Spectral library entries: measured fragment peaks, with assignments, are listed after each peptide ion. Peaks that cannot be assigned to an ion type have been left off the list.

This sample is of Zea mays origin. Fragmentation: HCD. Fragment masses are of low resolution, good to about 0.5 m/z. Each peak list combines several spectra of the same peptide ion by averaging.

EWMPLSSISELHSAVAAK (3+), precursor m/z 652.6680
<pre>
147.16,0.244 y1
159.13,0.138 imm(W)
218.20,0.177 y2
288.25,0.739 a2
289.21,0.336 y3
298.18,0.956 b2-H2O
316.20,0.566 b2
342.31,0.191 y7^2
388.35,0.119 y4
398.90,0.112 y8^2
429.29,0.150 b3-H2O
459.37,0.123 y5
504.16,0.403 y15^3
506.90,0.185 y10^2
546.43,0.360 y6
563.41,0.144 y11^2
607.06,0.258 y12^2
641.53,0.119 y13-H2O^2
646.85,0.113 precursor-H2O^3
650.58,0.798 y13^2
683.48,0.482 y7
684.46,0.119 y7 iso1
706.93,0.280 y14^2
746.68,0.221 y15-H2O^2
755.73,1.000 y15^2
796.56,0.346 y8
821.19,0.218 y16^2
925.59,0.221 y9
1012.63,0.841 y10
1013.64,0.275 y10 iso1
1125.72,0.172 y11
1212.73,0.218 y12
1299.76,0.439 y13
1300.81,0.201 y13 iso1
</pre>
Conf.: 99%